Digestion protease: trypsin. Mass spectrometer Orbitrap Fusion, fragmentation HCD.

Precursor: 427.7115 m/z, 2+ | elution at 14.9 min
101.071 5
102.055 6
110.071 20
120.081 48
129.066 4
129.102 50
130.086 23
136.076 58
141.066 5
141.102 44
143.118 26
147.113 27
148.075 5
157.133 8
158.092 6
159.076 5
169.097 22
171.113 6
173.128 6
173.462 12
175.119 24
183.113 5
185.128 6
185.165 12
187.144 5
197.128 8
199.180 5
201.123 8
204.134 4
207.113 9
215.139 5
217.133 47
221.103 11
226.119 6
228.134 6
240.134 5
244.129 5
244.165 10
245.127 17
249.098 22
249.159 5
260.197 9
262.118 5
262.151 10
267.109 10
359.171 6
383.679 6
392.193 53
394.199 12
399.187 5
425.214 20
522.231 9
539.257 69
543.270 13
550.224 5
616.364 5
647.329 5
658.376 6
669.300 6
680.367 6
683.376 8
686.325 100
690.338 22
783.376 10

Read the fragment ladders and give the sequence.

Precursor: m/z 427.7115; charge: 2+; neutral mass: 853.408 Da.

y series, C-terminal end first, starting from the mass of water plus a proton (19.018):
y1 175.119: +156.101 = R
y2 262.151: +87.032 = S
y3 425.214: +163.063 = Y
y4 539.257: +114.043 = N
y5 686.325: +147.068 = F
y6 783.376: +97.051 = P
Gap from the last y ion to MH+: 71.04 = A

The matched peptide is APFNYSR, calculated mass 853.408 Da.

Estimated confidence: 99%
Interpreted peaks:
F immonium: 120.081
Y immonium: 136.076
a2: 141.102
y1-NH3: 158.092
b2: 169.097
y1: 175.119
y2-NH3: 245.127
int FN: 262.118
y2: 262.151
int PFN: 359.171
y6-NH3++: 383.679
y6++: 392.193
y3: 425.214
y4-NH3: 522.231
y4: 539.257
y5-NH3: 669.300
y5: 686.325
y6: 783.376